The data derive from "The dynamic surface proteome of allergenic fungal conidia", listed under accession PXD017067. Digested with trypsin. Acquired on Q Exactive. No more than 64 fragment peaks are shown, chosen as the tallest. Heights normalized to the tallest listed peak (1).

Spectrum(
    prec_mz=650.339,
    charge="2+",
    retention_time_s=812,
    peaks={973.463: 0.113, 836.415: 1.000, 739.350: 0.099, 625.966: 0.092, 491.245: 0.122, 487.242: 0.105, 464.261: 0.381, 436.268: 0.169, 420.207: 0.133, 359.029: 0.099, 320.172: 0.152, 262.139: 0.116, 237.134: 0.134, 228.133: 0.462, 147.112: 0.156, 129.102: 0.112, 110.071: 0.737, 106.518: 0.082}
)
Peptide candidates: {"AGVVHPTFASADK": "very strong"}
PTMs: none
Formula: C58H90N16O18
Theoretical neutral mass: 1298.6619 Da
Share of listed intensity explained: 90%
Backbone bonds with an ion: 8 of 12
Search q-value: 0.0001
Protein match: Class I hydrophobin B (rodB, E9QT94)
Residues: 20-32
Peptide ends: one end was not made by the enzyme
Order not fixed by the main ion series: A1-V3, T7-F8, S10-A11
Peak identities: 110.071 -> imm(H), 129.102 -> y1-18, 147.112 -> y1, 228.133 -> b3, 237.134 -> int(VH), 262.139 -> y2, 420.207 -> y4, 436.268 -> a5, 464.261 -> b5, 487.242 -> y9(2+), 491.245 -> y5, 739.350 -> y7, 836.415 -> y8, 973.463 -> y9